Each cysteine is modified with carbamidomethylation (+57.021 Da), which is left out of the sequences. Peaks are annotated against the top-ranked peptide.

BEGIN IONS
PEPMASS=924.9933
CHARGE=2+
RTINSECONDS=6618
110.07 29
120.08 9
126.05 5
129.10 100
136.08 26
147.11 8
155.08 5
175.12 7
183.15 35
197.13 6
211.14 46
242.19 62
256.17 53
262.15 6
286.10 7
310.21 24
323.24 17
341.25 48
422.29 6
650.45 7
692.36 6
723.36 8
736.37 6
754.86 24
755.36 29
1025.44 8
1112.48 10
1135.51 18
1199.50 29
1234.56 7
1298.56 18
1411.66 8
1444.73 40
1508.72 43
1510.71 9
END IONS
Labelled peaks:
- 175.12: y1 +R
- 262.15: y2 +S
- 692.36: y6
- 1025.44: y9 +AM(+15.99)D
- 1112.48: y10 +S
- 1199.50: y11 +S
- 1298.56: y12 +V
- 1411.66: y13 +L
- 1508.72: y14 +P
- 754.86: y14²⁺
- 242.19: b2 +LK
- 341.25: b3 +V
- 650.45: b6 +PLV
- 1135.51: y11-CH4SO
- 323.24: b3-H2O
- 310.21: int. VPL
- 755.36: y14²⁺ isotope
Putative IDs:
- LKVPLVSSAM(+15.99)DTVTESR	99%
Theoretical neutral mass: 1847.9663 Da
Mass error: +3.1 ppm
Share of listed intensity explained: 47%
Backbone bonds with an ion: 10 of 16
Order not shown by the fragments: L1-K2, A9-D11, T12-E15

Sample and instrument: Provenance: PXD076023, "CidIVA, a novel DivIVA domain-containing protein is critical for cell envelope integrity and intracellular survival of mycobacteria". Conditions of this sample: organism: Mycobacterium smegmatis; material: cell lysate immunoprecipitate; treatment: anti-FLAG pull-down; time: 12 h growth. Proteolytic enzyme: trypsin. Run on orbitrap, fragmented with HCD.